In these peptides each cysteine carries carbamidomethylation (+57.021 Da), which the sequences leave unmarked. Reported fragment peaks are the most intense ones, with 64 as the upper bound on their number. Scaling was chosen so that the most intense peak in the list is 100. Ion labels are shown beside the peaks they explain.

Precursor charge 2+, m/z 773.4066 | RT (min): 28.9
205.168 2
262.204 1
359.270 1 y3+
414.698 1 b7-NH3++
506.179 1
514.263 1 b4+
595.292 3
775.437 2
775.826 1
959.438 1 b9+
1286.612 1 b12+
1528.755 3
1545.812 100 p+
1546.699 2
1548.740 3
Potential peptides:
  REEVTTEGGLDVIK, probability 0.90
Modifications: none
Elemental formula: C65H112N18O25
Calculated monoisotopic mass: 1544.8046 Da
Intensity explained: 85%
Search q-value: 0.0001

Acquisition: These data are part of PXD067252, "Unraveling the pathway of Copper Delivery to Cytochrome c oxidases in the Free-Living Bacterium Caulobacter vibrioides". Sample source (organism): Caulobacter vibrioides NA1000. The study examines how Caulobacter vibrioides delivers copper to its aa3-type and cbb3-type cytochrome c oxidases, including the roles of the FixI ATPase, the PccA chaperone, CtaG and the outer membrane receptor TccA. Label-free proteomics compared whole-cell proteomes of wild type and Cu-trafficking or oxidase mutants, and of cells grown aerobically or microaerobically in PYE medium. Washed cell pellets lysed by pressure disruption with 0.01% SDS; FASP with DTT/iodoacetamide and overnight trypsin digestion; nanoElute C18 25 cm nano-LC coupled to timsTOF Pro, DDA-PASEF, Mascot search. The sample: strain: NA1000; material: whole cells. Digestion of the proteins employed trypsin. The instrument in this experiment was timsTOF Pro.